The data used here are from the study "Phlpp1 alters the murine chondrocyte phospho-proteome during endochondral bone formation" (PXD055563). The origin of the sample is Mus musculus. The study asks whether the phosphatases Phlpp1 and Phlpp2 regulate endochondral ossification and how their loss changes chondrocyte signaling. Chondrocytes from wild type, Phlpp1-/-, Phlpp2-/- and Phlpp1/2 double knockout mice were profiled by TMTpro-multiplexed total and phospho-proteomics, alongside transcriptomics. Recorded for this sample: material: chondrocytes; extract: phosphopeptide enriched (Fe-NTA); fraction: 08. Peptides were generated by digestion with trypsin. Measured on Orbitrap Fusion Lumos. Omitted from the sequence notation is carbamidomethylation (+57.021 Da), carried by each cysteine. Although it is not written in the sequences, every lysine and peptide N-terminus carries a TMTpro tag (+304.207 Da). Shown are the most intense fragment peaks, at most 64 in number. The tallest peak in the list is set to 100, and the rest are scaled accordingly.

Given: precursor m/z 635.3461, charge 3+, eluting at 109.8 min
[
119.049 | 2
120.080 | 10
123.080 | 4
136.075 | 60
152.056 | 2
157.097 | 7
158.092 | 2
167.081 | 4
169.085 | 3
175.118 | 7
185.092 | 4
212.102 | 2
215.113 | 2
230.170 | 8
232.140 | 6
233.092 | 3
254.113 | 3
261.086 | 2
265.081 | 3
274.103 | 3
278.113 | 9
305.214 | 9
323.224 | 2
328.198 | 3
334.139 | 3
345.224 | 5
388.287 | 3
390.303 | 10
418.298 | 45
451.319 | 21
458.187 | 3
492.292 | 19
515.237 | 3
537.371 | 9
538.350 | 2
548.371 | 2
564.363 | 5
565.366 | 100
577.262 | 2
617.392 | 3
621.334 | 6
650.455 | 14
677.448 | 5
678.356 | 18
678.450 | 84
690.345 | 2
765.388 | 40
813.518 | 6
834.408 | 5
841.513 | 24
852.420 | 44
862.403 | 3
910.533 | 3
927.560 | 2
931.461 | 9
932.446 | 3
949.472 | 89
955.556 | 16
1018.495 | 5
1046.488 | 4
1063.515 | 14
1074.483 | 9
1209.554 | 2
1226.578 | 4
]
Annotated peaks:
ion	m/z
imm(F)	120.080
imm(Y)	136.075
internal PS-CO	157.097
y1-NH3	158.092
internal PS-H2O	167.081
y1	175.118
internal PS	185.092
internal NP	212.102
y2-NH3	215.113
y2	232.140
internal SGE	274.103
internal YN	278.113
tag ion	305.214
y3-NH3	328.198
internal GEF	334.139
y3	345.224
a1	390.303
b1	418.298
internal PSSGE	458.187
y4	492.292
a2	537.371
b2	565.366
y5	621.334
a3	650.455
y6	678.356
b3	678.450
y7	765.388
a4	813.518
y8-H2O	834.408
b4	841.513
y8	852.420
a5	927.560
y9-H2O	931.461
y9-NH3	932.446
y9	949.472
b5	955.556
y10-NH3	1046.488
y10	1063.515
y11-NH3	1209.554
y11	1226.578
Likeliest peptide: LFIYNPSSGEFLGR (99%)
Modified residues: only the fixed ones
Chemical formula: C83[13C]7H135N19[15N]2O24
Explained intensity: 88%
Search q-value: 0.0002
Source protein: Sodium/potassium-transporting ATPase subunit beta-3 (Atp1b3, P97370)
Residues: 18-31
Neutral mass: 1903.016 Da